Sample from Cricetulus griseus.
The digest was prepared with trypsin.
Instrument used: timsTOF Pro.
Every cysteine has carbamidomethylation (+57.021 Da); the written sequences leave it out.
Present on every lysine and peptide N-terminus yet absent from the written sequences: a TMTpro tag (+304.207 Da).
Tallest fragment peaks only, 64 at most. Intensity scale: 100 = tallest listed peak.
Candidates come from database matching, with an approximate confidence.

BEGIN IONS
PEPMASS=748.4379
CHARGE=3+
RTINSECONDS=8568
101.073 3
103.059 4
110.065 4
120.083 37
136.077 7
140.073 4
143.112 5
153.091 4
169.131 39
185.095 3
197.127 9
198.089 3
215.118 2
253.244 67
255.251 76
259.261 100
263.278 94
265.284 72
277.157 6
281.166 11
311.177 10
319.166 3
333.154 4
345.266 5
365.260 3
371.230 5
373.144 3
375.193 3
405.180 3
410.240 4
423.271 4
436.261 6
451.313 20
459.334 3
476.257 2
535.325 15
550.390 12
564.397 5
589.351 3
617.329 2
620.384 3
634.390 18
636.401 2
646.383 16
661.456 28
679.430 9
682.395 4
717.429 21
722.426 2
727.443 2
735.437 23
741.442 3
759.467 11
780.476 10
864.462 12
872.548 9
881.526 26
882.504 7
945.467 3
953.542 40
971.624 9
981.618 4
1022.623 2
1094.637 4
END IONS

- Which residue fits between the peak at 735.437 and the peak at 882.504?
  The gap amounts to 147.067; the matching residue is phenylalanine (F) at residue mass 147.068.

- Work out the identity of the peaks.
  953.542 = b6, 120.083 = immonium F, 881.526 = y5, 735.437 = b4, 717.429 = b4-H2O, 634.390 = b3, 535.325 = b2, 550.390 = y2, 780.476 = y4, 679.430 = y3, 882.504 = b5, 1094.637 = y7, 410.240 = internal PVNV

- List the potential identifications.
  1) MVVTFAPVNVTTEVK, firm, 99%
Looks chimeric with: GVQGIIVVNTEGIPIK, 3+, precursor 749.13. Ions: 646.383 = b4, 661.456 = y3, 759.467 = b5, 872.548 = b6, 971.624 = b7